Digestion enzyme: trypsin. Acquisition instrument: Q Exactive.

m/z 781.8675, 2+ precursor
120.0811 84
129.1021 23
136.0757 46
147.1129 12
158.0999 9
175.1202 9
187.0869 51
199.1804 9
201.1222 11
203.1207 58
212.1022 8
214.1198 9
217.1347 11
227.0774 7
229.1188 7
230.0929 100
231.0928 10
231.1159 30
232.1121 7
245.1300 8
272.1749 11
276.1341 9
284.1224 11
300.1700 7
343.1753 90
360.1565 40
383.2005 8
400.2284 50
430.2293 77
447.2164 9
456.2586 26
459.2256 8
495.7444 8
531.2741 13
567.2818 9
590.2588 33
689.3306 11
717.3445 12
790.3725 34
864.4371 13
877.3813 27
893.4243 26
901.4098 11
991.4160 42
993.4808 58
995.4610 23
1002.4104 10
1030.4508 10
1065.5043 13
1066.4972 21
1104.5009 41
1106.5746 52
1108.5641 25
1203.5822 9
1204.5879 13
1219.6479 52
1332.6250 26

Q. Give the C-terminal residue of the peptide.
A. R, that is, arginine.

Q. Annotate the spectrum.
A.
- y1, 175.1202
- a2, 203.1207
- b2, 231.1159
- b3, 360.1565
- y3-NH3, 383.2005
- y3, 400.2284
- b4, 459.2256
- y4, 531.2741
- y5, 717.3445
- y6, 877.3813
- y7, 991.4160
- y8, 1104.5009
- y9, 1203.5822
- y9 isotope, 1204.5879
- y10, 1332.6250

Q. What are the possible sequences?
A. MVEVLNC(cam)WMPQR
Conf.: secure

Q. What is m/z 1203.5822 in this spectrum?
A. m/z: 1203.5822 | Ion: y9 | Description: the last 9 residues (VLNCWMPQR), charge 1+

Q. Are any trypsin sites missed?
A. No missed sites.